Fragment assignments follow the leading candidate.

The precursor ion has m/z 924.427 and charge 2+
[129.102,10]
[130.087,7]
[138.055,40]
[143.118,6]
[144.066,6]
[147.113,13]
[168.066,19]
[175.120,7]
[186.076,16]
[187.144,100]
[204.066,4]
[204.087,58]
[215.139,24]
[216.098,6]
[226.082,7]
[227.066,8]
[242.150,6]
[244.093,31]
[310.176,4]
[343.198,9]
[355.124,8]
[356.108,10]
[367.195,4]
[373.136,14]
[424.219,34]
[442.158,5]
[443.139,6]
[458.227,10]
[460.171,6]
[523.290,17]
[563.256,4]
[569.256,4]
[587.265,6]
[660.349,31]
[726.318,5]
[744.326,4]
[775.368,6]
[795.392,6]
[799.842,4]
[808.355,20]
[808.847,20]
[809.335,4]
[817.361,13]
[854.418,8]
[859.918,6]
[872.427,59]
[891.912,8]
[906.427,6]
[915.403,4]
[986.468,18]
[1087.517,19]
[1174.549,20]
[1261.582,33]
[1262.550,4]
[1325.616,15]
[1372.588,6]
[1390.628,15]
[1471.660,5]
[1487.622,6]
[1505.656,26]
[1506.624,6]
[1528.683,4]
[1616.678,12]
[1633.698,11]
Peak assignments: [(129.10, "y1-H2O"), (130.09, "y1-NH3"), (147.11, "y1"), (187.14, "a2"), (215.14, "b2"), (216.10, "int TN"), (242.15, "int IQ"), (244.09, "int QD"), (310.18, "y2"), (343.20, "b3"), (355.12, "int QDE-H2O"), (367.20, "y3"), (373.14, "int QDE"), (424.22, "y4"), (458.23, "b4"), (460.17, "int QDES"), (523.29, "y5"), (563.26, "int PDHVGG"), (569.26, "b5-H2O"), (587.27, "b5"), (660.35, "y6"), (744.33, "y14-H2O++"), (775.37, "y7"), (808.36, "y15-H2O++"), (808.85, "y15-NH3++"), (817.36, "y15++"), (854.42, "y8-H2O"), (872.43, "y8"), (986.47, "y9"), (1087.52, "y10"), (1174.55, "y11"), (1261.58, "y12"), (1390.63, "y13"), (1487.62, "y14-H2O"), (1505.66, "y14"), (1616.68, "y15-NH3"), (1633.70, "y15")]
Possible identities: {"TIQDESSTNPDHVGGYK": "confident"}
Intensity explained: 70%; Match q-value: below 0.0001; Protein match: Probable calcium-binding mitochondrial carrier K02F3.2 (K02F3.2, Q21153); Residues: 676-692; Protein's organism: Caenorhabditis elegans; Order taken from the database: T1-I2

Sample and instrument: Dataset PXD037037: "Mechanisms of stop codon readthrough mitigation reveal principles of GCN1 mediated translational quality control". The study's record names Caenorhabditis elegans and Homo sapiens. The protein sample was treated with trypsin for digestion. Fragment spectra were generated by HCD and measured on Q Exactive HF.